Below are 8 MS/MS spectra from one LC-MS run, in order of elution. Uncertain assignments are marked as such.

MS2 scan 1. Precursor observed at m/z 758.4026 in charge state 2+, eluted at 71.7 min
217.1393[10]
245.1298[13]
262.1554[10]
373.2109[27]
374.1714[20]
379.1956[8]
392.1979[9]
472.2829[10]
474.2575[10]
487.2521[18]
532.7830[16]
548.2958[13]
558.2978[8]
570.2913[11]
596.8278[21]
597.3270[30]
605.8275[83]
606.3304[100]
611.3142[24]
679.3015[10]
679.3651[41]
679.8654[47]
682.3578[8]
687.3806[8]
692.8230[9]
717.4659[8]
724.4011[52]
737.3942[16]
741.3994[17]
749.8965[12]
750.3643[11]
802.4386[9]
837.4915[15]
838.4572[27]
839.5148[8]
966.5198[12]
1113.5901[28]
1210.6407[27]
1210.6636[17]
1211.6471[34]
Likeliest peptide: SAFPFELLHTPEK
ID confidence: 0.99
Next best: none close
Molecular formula: C72H106N16O20; Species: Homo sapiens; Peptide ends: one end was not made by the enzyme
Fragment assignments:
217.1393[10] [?]
245.1298[13] [internal-FP]
262.1554[10] [?]
373.2109[27] [y3]
374.1714[20] [internal-PFE]
379.1956[8] [?]
392.1979[9] [internal-FPF]
472.2829[10] [?]
474.2575[10] [y4]
487.2521[18] [internal-PFEL]
532.7830[16] [?]
548.2958[13] [y9-H2O^2+]
558.2978[8] [?]
570.2913[11] [?]
596.8278[21] [y10-H2O^2+]
597.3270[30] [y10-H2O^2+ iso1]
605.8275[83] [y10^2+]
606.3304[100] [y10^2+ iso1]
611.3142[24] [y5]
679.3015[10] [b6]
679.3651[41] [y11^2+]
679.8654[47] [y11^2+ iso1]
682.3578[8] [?]
687.3806[8] [?]
692.8230[9] [?]
717.4659[8] [?]
724.4011[52] [y6]
737.3942[16] [internal-PFELLH]
741.3994[17] [?]
749.8965[12] [parent-NH3^2+]
750.3643[11] [?]
802.4386[9] [?]
837.4915[15] [y7]
838.4572[27] [?]
839.5148[8] [?]
966.5198[12] [y8]
1113.5901[28] [y9]
1210.6407[27] [y10]
1210.6636[17] [?]
1211.6471[34] [y10 iso1]

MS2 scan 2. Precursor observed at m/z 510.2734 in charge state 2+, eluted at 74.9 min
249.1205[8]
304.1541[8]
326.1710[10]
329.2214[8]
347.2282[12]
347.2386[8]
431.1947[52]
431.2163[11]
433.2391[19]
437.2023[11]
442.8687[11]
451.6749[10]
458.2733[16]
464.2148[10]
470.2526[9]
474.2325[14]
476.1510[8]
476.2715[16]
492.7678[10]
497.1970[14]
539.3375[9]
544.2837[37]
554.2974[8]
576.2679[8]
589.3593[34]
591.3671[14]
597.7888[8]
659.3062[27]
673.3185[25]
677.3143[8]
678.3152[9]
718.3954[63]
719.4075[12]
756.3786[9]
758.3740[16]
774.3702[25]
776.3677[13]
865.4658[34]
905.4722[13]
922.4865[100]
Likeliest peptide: PGFEIETVK
ID confidence: 0.99
Next best: none close
Molecular formula: C47H74N10O15; Species: Homo sapiens; Peptide ends: one end was not made by the enzyme
Fragment assignments:
249.1205[8] [?]
304.1541[8] [?]
326.1710[10] [?]
329.2214[8] [y3-H2O]
347.2282[12] [y3]
347.2386[8] [?]
431.1947[52] [b4]
431.2163[11] [?]
433.2391[19] [y7^2+]
437.2023[11] [?]
442.8687[11] [?]
451.6749[10] [?]
458.2733[16] [?]
464.2148[10] [?]
470.2526[9] [?]
474.2325[14] [?]
476.1510[8] [?]
476.2715[16] [y4]
492.7678[10] [?]
497.1970[14] [?]
539.3375[9] [?]
544.2837[37] [b5]
554.2974[8] [?]
576.2679[8] [?]
589.3593[34] [y5]
591.3671[14] [?]
597.7888[8] [?]
659.3062[27] [?]
673.3185[25] [b6]
677.3143[8] [?]
678.3152[9] [?]
718.3954[63] [y6]
719.4075[12] [?]
756.3786[9] [?]
758.3740[16] [?]
774.3702[25] [b7]
776.3677[13] [?]
865.4658[34] [y7]
905.4722[13] [y8-NH3]
922.4865[100] [y8]

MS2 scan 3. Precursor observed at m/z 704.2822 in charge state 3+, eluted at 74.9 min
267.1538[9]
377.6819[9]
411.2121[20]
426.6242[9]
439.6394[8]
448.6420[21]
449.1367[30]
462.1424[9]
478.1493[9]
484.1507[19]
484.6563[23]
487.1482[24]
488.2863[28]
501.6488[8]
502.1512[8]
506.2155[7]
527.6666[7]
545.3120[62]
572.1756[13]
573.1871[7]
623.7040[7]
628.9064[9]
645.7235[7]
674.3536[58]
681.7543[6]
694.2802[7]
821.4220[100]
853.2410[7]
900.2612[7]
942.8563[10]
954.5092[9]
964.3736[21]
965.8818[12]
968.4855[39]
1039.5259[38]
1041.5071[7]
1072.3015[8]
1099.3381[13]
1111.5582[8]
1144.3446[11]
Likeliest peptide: LATGSDDNC[Propionamide]AAFFEGPPFK plus an iron(III) ion in place of three protons (+52.911 Da), site not determined
ID confidence: 0.40
Next best: something else (0.60)
Fragment assignments:
267.1538[9] [?]
377.6819[9] [?]
411.2121[20] [y7^2+]
426.6242[9] [?]
439.6394[8] [?]
448.6420[21] [?]
449.1367[30] [?]
462.1424[9] [?]
478.1493[9] [?]
484.1507[19] [?]
484.6563[23] [?]
487.1482[24] [?]
488.2863[28] [y4]
501.6488[8] [?]
502.1512[8] [?]
506.2155[7] [?]
527.6666[7] [?]
545.3120[62] [y5]
572.1756[13] [?]
573.1871[7] [?]
623.7040[7] [?]
628.9064[9] [?]
645.7235[7] [?]
674.3536[58] [y6]
681.7543[6] [?]
694.2802[7] [?]
821.4220[100] [y7]
853.2410[7] [?]
900.2612[7] [?]
942.8563[10] [?]
954.5092[9] [?]
964.3736[21] [?]
965.8818[12] [?]
968.4855[39] [y8]
1039.5259[38] [y9]
1041.5071[7] [?]
1072.3015[8] [b10]
1099.3381[13] [?]
1111.5582[8] [?]
1144.3446[11] [?]

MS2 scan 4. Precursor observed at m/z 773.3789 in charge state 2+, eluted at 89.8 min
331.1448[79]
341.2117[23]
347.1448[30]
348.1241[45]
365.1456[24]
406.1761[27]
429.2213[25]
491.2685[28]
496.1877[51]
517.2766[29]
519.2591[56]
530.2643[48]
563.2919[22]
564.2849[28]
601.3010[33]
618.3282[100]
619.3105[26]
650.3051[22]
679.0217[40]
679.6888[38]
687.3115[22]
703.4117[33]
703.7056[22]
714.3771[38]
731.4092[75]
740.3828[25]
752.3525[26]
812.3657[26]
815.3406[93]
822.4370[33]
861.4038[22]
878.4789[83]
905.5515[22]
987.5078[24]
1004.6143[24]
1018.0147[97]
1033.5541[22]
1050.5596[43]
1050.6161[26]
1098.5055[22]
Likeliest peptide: LVYQNIFTAMQAM[Oxidation]
ID confidence: 0.55
Next best: LVYQNIFTAM[Oxidation]QAM (0.30); something else (0.15)
Fragment assignments (top candidate):
331.1448[79] [internal-AMQ]
341.2117[23] [?]
347.1448[30] [?]
348.1241[45] [y3-NH3]
365.1456[24] [y3]
406.1761[27] [?]
429.2213[25] [?]
491.2685[28] [?]
496.1877[51] [y4]
517.2766[29] [?]
519.2591[56] [internal-YQNI]
530.2643[48] [?]
563.2919[22] [?]
564.2849[28] [?]
601.3010[33] [b5-NH3]
618.3282[100] [b5]
619.3105[26] [?]
650.3051[22] [?]
679.0217[40] [?]
679.6888[38] [?]
687.3115[22] [?]
703.4117[33] [a6]
703.7056[22] [?]
714.3771[38] [b6-NH3]
731.4092[75] [b6]
740.3828[25] [?]
752.3525[26] [?]
812.3657[26] [?]
815.3406[93] [y7]
822.4370[33] [?]
861.4038[22] [?]
878.4789[83] [b7]
905.5515[22] [?]
987.5078[24] [?]
1004.6143[24] [?]
1018.0147[97] [?]
1033.5541[22] [?]
1050.5596[43] [b9]
1050.6161[26] [?]
1098.5055[22] [?]

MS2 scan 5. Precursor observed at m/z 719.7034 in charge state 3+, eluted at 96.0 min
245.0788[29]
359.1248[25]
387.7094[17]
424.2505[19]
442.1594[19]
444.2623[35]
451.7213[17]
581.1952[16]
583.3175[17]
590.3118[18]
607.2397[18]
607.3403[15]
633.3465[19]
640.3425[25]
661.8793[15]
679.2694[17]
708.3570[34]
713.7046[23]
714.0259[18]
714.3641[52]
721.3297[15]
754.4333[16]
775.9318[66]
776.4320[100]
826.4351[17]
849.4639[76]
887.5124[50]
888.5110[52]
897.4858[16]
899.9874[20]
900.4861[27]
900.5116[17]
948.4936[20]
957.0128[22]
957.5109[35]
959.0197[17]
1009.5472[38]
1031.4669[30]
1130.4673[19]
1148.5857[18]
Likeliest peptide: N[Deamidated]ENTFLDLTVQQIEHLNK
ID confidence: 0.85
Next best: NEN[Deamidated]TFLDLTVQQIEHLNK (0.05)
Molecular formula: C94H149N25O33; Species: Homo sapiens
Fragment assignments (top candidate):
245.0788[29] [b2]
359.1248[25] [b3]
387.7094[17] [?]
424.2505[19] [?]
442.1594[19] [b4-H2O]
444.2623[35] [?]
451.7213[17] [?]
581.1952[16] [?]
583.3175[17] [?]
590.3118[18] [?]
607.2397[18] [b5]
607.3403[15] [?]
633.3465[19] [?]
640.3425[25] [y5]
661.8793[15] [y11^2+]
679.2694[17] [?]
708.3570[34] [?]
713.7046[23] [parent-H2O^3+]
714.0259[18] [parent-NH3^3+]
714.3641[52] [?]
721.3297[15] [?]
754.4333[16] [?]
775.9318[66] [y13^2+]
776.4320[100] [y13^2+ iso1]
826.4351[17] [?]
849.4639[76] [y14^2+]
887.5124[50] [?]
888.5110[52] [?]
897.4858[16] [?]
899.9874[20] [y15^2+]
900.4861[27] [y15^2+ iso1]
900.5116[17] [?]
948.4936[20] [y16-NH3^2+]
957.0128[22] [y16^2+]
957.5109[35] [y16^2+ iso1]
959.0197[17] [?]
1009.5472[38] [y8]
1031.4669[30] [b9-H2O]
1130.4673[19] [?]
1148.5857[18] [?]

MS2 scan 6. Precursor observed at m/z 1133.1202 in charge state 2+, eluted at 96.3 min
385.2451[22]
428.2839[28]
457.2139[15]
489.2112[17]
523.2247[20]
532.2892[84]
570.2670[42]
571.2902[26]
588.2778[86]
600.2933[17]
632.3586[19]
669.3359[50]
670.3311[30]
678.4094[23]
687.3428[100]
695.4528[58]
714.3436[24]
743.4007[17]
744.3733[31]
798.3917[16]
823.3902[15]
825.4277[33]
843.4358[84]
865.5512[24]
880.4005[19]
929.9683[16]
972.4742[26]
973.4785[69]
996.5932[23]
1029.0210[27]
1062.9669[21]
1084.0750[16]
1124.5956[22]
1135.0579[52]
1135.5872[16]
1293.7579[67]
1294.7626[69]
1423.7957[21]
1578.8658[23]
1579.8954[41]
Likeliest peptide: VSWSQVGVEPSIMGIGPIPAIK
ID confidence: 0.90
Next best: none close
Molecular formula: C104H169N25O29S; Species: Homo sapiens; Peptide ends: one end was not made by the enzyme
Fragment assignments:
385.2451[22] [?]
428.2839[28] [y4]
457.2139[15] [?]
489.2112[17] [internal-SWSQ]
523.2247[20] [?]
532.2892[84] [?]
570.2670[42] [b5-H2O]
571.2902[26] [?]
588.2778[86] [b5]
600.2933[17] [?]
632.3586[19] [?]
669.3359[50] [b6-H2O]
670.3311[30] [b6-NH3]
678.4094[23] [y7-NH3]
687.3428[100] [b6]
695.4528[58] [y7]
714.3436[24] [?]
743.4007[17] [?]
744.3733[31] [b7]
798.3917[16] [?]
823.3902[15] [?]
825.4277[33] [b8-H2O]
843.4358[84] [b8]
865.5512[24] [y9]
880.4005[19] [?]
929.9683[16] [?]
972.4742[26] [b9]
973.4785[69] [?]
996.5932[23] [y10]
1029.0210[27] [?]
1062.9669[21] [?]
1084.0750[16] [?]
1124.5956[22] [parent-NH3^2+]
1135.0579[52] [?]
1135.5872[16] [?]
1293.7579[67] [y13]
1294.7626[69] [y13 iso1]
1423.7957[21] [?]
1578.8658[23] [y16]
1579.8954[41] [?]

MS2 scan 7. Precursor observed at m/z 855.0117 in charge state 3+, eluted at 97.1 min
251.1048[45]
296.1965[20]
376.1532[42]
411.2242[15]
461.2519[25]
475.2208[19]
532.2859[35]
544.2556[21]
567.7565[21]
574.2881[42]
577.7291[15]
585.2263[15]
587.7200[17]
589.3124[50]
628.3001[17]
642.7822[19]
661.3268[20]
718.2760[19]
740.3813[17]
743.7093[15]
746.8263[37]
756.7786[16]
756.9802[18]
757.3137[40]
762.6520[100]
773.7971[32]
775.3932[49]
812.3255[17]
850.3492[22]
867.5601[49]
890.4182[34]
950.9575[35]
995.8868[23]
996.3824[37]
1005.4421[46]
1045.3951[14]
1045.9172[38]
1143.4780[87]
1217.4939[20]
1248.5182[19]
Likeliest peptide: DYPVVSIEDPFDQDDWGAWQK + an iron(III) ion in place of three protons (+52.911 Da) (site open)
ID confidence: 0.90
Next best: none close
Species: Homo sapiens
Fragment assignments:
251.1048[45] [a2]
296.1965[20] [internal-PVV]
376.1532[42] [b3]
411.2242[15] [?]
461.2519[25] [y3]
475.2208[19] [b4]
532.2859[35] [y4]
544.2556[21] [?]
567.7565[21] [?]
574.2881[42] [b5]
577.7291[15] [?]
585.2263[15] [?]
587.7200[17] [?]
589.3124[50] [y5]
628.3001[17] [?]
642.7822[19] [?]
661.3268[20] [b6]
718.2760[19] [?]
740.3813[17] [?]
743.7093[15] [?]
746.8263[37] [y12^2+]
756.7786[16] [?]
756.9802[18] [?]
757.3137[40] [?]
762.6520[100] [?]
773.7971[32] [?]
775.3932[49] [y6]
812.3255[17] [?]
850.3492[22] [?]
867.5601[49] [?]
890.4182[34] [y7]
950.9575[35] [?]
995.8868[23] [?]
996.3824[37] [?]
1005.4421[46] [y8]
1045.3951[14] [?]
1045.9172[38] [?]
1143.4780[87] [?]
1217.4939[20] [?]
1248.5182[19] [y10]

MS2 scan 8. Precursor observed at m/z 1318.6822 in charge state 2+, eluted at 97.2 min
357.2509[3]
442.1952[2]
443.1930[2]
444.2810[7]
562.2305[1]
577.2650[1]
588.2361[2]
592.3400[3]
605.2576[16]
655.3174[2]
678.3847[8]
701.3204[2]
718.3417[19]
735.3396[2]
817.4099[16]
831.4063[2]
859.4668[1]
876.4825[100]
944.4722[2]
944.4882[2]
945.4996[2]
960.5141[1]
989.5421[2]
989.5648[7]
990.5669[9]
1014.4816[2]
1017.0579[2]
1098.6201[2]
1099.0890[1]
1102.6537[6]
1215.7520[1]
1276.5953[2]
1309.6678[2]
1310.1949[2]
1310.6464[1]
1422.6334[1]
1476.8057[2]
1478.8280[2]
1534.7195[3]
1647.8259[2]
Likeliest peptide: [Formyl]-ESVNYLVSQQNMLLIPTSFSPLK
ID confidence: 0.35
Next best: something else (0.65)
Fragment assignments:
357.2509[3] [y3]
442.1952[2] [?]
443.1930[2] [?]
444.2810[7] [y4]
562.2305[1] [?]
577.2650[1] [?]
588.2361[2] [?]
592.3400[3] [?]
605.2576[16] [?]
655.3174[2] [?]
678.3847[8] [y6]
701.3204[2] [?]
718.3417[19] [?]
735.3396[2] [?]
817.4099[16] [?]
831.4063[2] [?]
859.4668[1] [y8-NH3]
876.4825[100] [y8]
944.4722[2] [?]
944.4882[2] [?]
945.4996[2] [?]
960.5141[1] [?]
989.5421[2] [?]
989.5648[7] [y9]
990.5669[9] [?]
1014.4816[2] [?]
1017.0579[2] [?]
1098.6201[2] [?]
1099.0890[1] [?]
1102.6537[6] [y10]
1215.7520[1] [y11]
1276.5953[2] [?]
1309.6678[2] [parent-H2O^2+]
1310.1949[2] [parent-NH3^2+]
1310.6464[1] [?]
1422.6334[1] [?]
1476.8057[2] [?]
1478.8280[2] [?]
1534.7195[3] [b13]
1647.8259[2] [b14]

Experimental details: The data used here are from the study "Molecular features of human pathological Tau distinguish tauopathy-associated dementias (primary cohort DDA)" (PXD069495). Organism of origin: Homo sapiens. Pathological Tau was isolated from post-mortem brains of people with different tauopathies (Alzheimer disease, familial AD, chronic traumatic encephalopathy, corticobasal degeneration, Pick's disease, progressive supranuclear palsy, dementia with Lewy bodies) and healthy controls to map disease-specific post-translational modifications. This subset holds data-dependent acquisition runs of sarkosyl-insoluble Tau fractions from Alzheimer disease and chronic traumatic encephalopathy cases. The sample: material: cerebral cortex; clinical group: chronic traumatic encephalopathy; extract: sarkosyl-insoluble fraction. The peptides come from proteins digested with trypsin. The instrument in this experiment was timsTOF Pro.